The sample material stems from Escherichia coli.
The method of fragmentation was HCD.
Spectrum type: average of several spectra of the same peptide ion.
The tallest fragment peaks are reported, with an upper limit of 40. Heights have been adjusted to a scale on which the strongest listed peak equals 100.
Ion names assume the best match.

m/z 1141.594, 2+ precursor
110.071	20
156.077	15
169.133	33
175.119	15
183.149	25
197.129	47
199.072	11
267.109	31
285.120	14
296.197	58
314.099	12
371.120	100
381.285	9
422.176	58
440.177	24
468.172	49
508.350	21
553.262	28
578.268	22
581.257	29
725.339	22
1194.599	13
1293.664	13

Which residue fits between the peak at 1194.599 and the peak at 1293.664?
Spacing 99.065 -> valine (V), residue mass 99.068.

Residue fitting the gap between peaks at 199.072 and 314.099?
The interval measures 115.027 and matches aspartate (D), residue mass 115.027.

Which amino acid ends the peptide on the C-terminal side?
That is histidine (H).

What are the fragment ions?
110.071,imm(H)
156.077,y1
169.133,internal PV-CO
197.129,internal PV
199.072,b2
267.109,y2-H2O
285.120,y2
296.197,internal PVV
314.099,b3
371.120,b4
422.176,y3
440.177,a5
468.172,b5
508.350,internal PVVIV
553.262,a6
578.268,y5
581.257,b6
725.339,y6
1194.599,y10
1293.664,y11

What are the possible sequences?
Q(-17.03)SDGPLPVVIVVQEIFGVHEH
Confidence in the match: 0.99